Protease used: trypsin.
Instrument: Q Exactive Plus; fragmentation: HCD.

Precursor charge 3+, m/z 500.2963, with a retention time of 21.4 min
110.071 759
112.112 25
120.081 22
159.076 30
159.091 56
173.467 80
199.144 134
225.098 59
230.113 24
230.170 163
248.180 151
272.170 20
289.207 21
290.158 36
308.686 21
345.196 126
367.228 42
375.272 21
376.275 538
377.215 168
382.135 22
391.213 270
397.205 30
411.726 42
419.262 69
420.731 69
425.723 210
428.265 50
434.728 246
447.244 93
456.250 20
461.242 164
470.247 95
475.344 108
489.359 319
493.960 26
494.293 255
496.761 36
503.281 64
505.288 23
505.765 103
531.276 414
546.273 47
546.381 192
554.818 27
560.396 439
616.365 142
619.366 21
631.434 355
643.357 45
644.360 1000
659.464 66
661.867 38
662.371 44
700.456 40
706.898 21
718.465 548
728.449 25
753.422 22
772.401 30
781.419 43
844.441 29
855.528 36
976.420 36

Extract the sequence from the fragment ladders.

The precursor ion at m/z 500.2963 carries charge 3+, so its neutral mass is 1497.867 Da.

y ions read from the C-terminal end; the starting point is water plus a proton (19.018):
y1 376.275: +357.257 = K(+229.16)
y2 489.359: +113.084 = L/I
y3 560.396: +71.037 = A
y4 631.434: +71.038 = A
y5 718.465: +87.031 = S
y6 855.528: +137.063 = H
Between the last y ion and the whole peptide (MH+): 643.35 = residues not identified by this step

From a start of one proton (1.007), the b ions read from the N-terminal end:
b1 345.196: +344.189 = D with the terminal +229.16
b2 531.276: +186.080 = W
b3 644.360: +113.084 = L/I
b4 781.419: +137.059 = H

(tmt)-DWLHSAAIK(tmt), calculated mass 1497.871 Da, is the peptide that was matched. The mass differences alone cannot distinguish L from I.

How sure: very strong
Fragment matches: 376.28: y1, 489.36: y2, 560.40: y3, 631.43: y4, 718.47: y5, 855.53: y6, 428.27: y6++, 345.20: b1, 531.28: b2, 644.36: b3, 781.42: b4, 391.21: b4++, 434.73: b5++, 470.25: b6++, 505.77: b7++, 700.46: y5-H2O, 419.26: y6-H2O++, 425.72: b5-H2O++, 461.24: b6-H2O++, 496.76: b7-H2O++, 503.28: a2, 616.37: a3, 753.42: a4, 494.29: prec-H2O+++, 159.08: SA internal, 225.10: HS internal, 230.11: SAA internal, 110.07: imm(H), 159.09: imm(W), 230.17: intact tag